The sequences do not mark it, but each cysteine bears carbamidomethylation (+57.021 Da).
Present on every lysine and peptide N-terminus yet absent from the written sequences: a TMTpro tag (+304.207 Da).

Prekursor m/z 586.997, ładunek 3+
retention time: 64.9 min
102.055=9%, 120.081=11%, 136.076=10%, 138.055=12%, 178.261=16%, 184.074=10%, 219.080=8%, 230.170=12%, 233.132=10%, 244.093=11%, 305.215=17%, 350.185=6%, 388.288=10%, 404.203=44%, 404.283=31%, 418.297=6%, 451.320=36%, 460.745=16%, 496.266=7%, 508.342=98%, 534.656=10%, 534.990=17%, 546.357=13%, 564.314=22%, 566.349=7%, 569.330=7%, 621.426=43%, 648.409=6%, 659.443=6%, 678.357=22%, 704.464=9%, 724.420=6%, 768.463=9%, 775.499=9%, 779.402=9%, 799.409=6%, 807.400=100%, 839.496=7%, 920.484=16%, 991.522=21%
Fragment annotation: y1 +K at 451.32, y2 +G at 508.34, y3 +L at 621.43, y4 +M(+15.99) at 768.46, y5 +A at 839.50, b1 +V at 404.28, b2 +C at 564.31, b3 +N at 678.36, b4 +E at 807.40, b5 +L at 920.48, b6 +A at 991.52, y4-CH4SO at 704.46, y5-CH4SO at 775.50, a4 at 779.40, int. AM(+15.99) at 219.08, int. NE at 244.09, immonium E at 102.06, intact tag at 305.22
First choice: VCNELAM(+15.99)LGK (0.99)
PTMs: oxidation on M7 | Elemental formula: C63[13C]14H133N15[15N]4O22S2 | Intensity explained: 66% | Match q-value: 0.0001 | Species: Mus musculus | Order not shown by the fragments: none

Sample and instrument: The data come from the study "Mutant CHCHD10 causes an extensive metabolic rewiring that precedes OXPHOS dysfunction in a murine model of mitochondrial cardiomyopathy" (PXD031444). Taxon: Mus musculus. Conditions of this sample: material: heart. Proteins were subjected to digestion with trypsin. Fragmentation by HCD; spectra measured on Orbitrap Fusion Lumos.